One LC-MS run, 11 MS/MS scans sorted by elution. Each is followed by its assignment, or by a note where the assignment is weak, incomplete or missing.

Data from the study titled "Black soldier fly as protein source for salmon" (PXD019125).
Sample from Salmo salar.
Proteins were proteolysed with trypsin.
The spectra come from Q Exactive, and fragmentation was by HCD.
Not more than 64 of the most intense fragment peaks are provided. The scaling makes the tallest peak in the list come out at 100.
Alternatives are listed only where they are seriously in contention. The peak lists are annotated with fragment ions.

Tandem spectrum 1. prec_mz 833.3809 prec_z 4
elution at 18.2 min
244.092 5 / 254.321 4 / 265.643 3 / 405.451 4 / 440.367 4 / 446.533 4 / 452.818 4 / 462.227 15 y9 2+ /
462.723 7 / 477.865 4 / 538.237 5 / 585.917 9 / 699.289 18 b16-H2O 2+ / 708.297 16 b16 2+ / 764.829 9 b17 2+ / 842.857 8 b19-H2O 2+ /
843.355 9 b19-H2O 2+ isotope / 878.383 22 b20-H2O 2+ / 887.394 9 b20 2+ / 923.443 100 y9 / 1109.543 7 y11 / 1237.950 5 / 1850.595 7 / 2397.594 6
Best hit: SGHGSSSSHVSSSSSGLSSAVSSSSSVPSSSTSTTR at M+1
Confidence: 0.60
Close rivals: something unlisted [0.40]

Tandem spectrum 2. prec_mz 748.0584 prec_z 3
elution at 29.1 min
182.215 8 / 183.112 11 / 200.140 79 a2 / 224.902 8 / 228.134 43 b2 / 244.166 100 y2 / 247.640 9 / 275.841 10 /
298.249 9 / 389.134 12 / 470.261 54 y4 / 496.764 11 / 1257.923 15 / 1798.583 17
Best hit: NLEDAKKITIENDSSLPEPK at M+1
Confidence: 0.60
Close rivals: something unlisted [0.40]

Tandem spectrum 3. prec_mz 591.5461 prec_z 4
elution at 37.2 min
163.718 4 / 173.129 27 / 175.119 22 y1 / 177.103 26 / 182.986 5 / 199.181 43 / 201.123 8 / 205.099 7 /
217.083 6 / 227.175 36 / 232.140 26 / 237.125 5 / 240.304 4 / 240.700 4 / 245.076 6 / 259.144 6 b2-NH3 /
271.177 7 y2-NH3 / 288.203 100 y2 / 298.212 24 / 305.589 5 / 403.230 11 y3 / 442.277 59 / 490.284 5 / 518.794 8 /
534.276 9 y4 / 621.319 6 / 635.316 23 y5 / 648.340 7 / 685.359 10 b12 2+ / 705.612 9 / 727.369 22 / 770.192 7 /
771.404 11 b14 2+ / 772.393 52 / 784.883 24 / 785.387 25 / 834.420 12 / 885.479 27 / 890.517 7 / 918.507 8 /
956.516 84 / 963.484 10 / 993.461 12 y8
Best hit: KFSVIRDSLHADGDWTMDIR at M+1
Confidence: 0.90
Close rivals: none found

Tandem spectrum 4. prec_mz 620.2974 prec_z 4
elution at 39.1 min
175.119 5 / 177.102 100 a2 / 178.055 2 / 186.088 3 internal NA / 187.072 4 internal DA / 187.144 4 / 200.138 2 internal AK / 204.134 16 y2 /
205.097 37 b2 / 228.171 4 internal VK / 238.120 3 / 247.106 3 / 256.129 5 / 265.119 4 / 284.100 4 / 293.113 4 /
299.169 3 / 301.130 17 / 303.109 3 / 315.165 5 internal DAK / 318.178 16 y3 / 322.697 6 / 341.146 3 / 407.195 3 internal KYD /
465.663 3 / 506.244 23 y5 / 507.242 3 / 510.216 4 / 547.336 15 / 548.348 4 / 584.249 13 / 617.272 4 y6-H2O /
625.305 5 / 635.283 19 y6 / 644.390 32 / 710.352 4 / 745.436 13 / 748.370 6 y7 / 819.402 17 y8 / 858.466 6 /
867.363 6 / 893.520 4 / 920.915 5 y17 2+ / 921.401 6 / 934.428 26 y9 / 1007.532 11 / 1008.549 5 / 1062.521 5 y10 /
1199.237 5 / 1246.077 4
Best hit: GFGFVKYDNAEDAKDALEGMNGK at M+2
Confidence: 0.85
Close rivals: something unlisted [0.15]
Probable co-eluting peptide: YHPEGPEGPTYEIDFTPPFKR (4+, m/z 620.05): y1 = 175.12, b2 = 301.13, y4 = 547.34, b5 = 584.25, y5 = 644.39, y6 = 745.44, b8 = 867.36, y8 = 1007.53

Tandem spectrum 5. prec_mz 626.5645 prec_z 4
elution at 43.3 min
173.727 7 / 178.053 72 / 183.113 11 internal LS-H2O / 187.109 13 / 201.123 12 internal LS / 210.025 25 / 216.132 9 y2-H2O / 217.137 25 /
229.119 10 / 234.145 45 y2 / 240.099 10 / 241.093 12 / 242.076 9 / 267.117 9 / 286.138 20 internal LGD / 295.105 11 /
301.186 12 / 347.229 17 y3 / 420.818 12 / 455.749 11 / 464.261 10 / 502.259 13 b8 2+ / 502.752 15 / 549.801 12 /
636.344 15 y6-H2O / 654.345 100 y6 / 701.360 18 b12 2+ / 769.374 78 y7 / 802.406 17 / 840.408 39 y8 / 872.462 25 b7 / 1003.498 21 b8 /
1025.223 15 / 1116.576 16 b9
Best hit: KWKTDNVMILGDFNADGSYLSK at M+1
Confidence: 0.90
Close rivals: none found

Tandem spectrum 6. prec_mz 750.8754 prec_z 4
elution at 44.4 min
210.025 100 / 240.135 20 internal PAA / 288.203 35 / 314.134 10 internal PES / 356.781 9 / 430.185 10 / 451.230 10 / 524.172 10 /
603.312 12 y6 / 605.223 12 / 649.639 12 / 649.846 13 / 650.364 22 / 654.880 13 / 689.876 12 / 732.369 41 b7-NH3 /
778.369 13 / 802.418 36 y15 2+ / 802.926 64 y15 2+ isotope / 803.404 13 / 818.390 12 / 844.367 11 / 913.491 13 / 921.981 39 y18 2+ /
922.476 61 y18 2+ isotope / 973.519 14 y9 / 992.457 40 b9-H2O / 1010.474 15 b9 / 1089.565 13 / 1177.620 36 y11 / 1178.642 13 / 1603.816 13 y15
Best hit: KGSIFTDC(+57.02)TFPAAPESLGFKELGPNTSK at M+1
Confidence: 0.60
Close rivals: something unlisted [0.40]

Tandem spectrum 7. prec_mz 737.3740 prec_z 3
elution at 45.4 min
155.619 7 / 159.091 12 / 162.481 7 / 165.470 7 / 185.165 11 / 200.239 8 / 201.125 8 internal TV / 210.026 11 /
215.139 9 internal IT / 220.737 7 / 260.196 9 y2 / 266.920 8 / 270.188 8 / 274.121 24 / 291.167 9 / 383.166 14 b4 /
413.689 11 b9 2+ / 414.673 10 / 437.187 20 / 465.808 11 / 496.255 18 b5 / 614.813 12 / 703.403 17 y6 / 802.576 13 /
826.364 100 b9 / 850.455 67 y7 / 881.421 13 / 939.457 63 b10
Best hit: TGSHITGGDIYGTVFENSLIK at M+1
Confidence: 0.90
Close rivals: none found

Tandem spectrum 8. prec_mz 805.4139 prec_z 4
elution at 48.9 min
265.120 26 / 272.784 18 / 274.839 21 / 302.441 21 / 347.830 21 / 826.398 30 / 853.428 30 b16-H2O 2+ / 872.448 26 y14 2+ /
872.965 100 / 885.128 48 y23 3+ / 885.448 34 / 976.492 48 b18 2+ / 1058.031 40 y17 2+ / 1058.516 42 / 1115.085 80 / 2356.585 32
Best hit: GIYETPGGTILYHAHLDIETFTLDREVR at M+2
Confidence: 0.60
Close rivals: something unlisted [0.40]

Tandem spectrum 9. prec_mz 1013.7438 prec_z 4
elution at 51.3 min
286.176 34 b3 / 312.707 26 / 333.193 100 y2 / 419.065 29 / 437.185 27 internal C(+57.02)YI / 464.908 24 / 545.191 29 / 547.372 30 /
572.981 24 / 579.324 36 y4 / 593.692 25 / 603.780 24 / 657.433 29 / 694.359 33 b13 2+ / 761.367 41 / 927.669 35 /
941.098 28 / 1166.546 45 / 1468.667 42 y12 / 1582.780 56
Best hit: VSVVAQSSPFKQEMLSPSEC(+57.02)YILDNGSDC(+57.02)KIFVWK at M+3
Confidence: 0.60
Close rivals: something unlisted [0.40]

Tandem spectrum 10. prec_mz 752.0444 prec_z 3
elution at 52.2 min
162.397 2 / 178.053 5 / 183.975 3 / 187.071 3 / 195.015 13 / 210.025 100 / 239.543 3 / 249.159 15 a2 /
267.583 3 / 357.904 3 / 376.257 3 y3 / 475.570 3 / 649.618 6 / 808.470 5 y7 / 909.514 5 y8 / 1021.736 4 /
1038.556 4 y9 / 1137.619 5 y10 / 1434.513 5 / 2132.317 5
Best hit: LYGEQSYQFVETFLGDTKK at M+1
Confidence: 0.90
Close rivals: none found

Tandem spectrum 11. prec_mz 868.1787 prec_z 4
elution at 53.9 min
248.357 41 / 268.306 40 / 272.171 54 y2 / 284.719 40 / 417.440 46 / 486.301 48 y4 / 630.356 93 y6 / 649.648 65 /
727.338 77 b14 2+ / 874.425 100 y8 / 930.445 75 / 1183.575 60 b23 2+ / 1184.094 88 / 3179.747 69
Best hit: VGEPRGVSPEDMAQLVGKAVTEDVEEDGSITPR at M+2
Confidence: 0.60
Close rivals: something unlisted [0.40]